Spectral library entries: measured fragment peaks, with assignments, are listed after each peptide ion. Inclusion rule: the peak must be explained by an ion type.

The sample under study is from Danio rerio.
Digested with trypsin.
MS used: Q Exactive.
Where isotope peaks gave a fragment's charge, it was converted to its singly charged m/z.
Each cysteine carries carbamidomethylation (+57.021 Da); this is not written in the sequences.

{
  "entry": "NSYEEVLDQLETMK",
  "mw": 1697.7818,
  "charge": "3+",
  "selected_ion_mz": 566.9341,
  "moz": [101.071,102.055,104.054,129.102,130.087,136.076,147.113,174.088,201.123,202.082,229.118,244.093,259.092,265.118,278.153,293.114,326.168,344.180,347.135,357.176,365.145,366.190,379.200,422.157,490.232,494.184,508.242,605.216,621.328,623.231,704.290,722.297,732.360,749.382,847.385,864.413,977.497],
  "y": [19,15,8,31,21,64,52,18,15,21,26,29,18,10,21,23,16,9,10,13,18,10,38,28,17,18,45,9,51,36,9,19,37,29,9,100,17],
  "assignment": ["immonium Q","immonium E","immonium M","y1-H2O","y1-NH3","immonium Y","y1","a2","internal EV-CO","b2","internal EV","internal DQ","internal EE","internal YE-CO","y2","internal YE","internal LET-H2O","internal LET","b3-H2O","internal LDQ","b3","y6-H2O++","y3","internal YEE","y4-H2O","b4","y4","b5-H2O","y5","b5","b6-H2O","b6","y6-NH3","y6","y7-NH3","y7","y8"]
}
Chance of being right: 99%

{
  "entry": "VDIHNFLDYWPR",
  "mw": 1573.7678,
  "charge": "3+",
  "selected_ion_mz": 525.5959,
  "moz": [110.072,120.081,136.076,159.092,175.119,187.108,201.123,215.103,229.118,251.149,252.109,255.145,272.172,365.193,366.174,458.250,465.244,480.218,512.259,579.287,621.313,624.305,698.362,726.355,736.340,849.421,954.465,996.490,1110.532],
  "y": [50,66,71,65,34,11,11,7,5,20,17,33,76,6,11,48,9,8,7,24,84,11,46,38,100,11,18,9,23],
  "assignment": ["immonium H","immonium F","immonium Y","immonium W","y1","a2","internal DI-CO","b2","internal DI","internal IH","internal HN","y2-NH3","y2","internal IHN","internal DIH","y3","b4","internal DIHN","internal IHNF","b5","y4","y9++","a6","b6","y5","y6","b8","y7","y8"]
}
Chance of being right: 99%